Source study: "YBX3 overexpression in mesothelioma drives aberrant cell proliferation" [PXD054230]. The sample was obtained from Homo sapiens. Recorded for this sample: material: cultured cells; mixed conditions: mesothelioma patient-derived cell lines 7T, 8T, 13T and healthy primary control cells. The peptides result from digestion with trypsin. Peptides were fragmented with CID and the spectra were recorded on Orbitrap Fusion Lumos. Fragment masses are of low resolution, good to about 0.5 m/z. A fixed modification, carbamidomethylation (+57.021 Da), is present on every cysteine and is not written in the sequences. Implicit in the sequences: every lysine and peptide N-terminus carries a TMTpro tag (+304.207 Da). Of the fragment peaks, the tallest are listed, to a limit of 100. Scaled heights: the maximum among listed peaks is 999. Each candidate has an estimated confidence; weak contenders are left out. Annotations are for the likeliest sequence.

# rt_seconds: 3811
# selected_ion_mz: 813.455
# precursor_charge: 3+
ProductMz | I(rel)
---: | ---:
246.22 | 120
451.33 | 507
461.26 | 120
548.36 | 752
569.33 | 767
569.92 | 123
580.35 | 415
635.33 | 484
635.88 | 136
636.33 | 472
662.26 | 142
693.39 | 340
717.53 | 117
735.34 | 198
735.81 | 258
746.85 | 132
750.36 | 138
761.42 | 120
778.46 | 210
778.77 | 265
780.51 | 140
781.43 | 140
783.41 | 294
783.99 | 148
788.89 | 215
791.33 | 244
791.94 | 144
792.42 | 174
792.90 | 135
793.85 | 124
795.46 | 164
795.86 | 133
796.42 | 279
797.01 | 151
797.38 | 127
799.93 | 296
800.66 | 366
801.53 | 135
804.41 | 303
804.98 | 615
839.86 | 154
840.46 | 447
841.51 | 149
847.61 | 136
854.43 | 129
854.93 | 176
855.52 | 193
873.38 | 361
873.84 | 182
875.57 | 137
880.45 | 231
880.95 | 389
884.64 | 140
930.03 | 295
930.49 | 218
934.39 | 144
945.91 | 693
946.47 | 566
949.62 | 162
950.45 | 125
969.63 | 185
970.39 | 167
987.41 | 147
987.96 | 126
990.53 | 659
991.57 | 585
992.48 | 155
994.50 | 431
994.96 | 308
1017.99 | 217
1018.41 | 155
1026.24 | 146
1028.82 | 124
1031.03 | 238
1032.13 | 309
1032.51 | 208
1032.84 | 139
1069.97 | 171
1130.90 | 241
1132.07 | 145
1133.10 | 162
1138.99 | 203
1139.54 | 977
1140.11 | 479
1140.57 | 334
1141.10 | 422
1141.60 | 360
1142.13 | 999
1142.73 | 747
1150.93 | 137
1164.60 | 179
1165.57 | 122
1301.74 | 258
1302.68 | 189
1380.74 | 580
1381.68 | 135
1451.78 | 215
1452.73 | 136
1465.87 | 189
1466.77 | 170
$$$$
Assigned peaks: [(451.33, "y1"), (461.26, "b2"), (569.33, "b5^2+"), (580.35, "y2"), (693.39, "y3"), (735.34, "b9^2+"), (799.93, "b10^2+"), (840.46, "y4"), (841.51, "y4 M+1"), (873.38, "b11^2+"), (875.57, "b3-H2O"), (930.03, "b12^2+"), (969.63, "y5"), (994.50, "b13^2+"), (1017.99, "y13^2+"), (1301.74, "y9"), (1302.68, "y9 M+1")]
Best candidate: VGKEDSSSAEFLEK
Estimated confidence: firm, 99%
Chemical formula: C89[13C]21H179N19[15N]6O35; Bonds covered: 8 of 13; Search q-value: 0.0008; Protein match: Sorting nexin-1 (SNX1, Q13596); Precursor neutral mass: 2437.343 Da; Order not shown by the fragments: K3-D5, S6-A9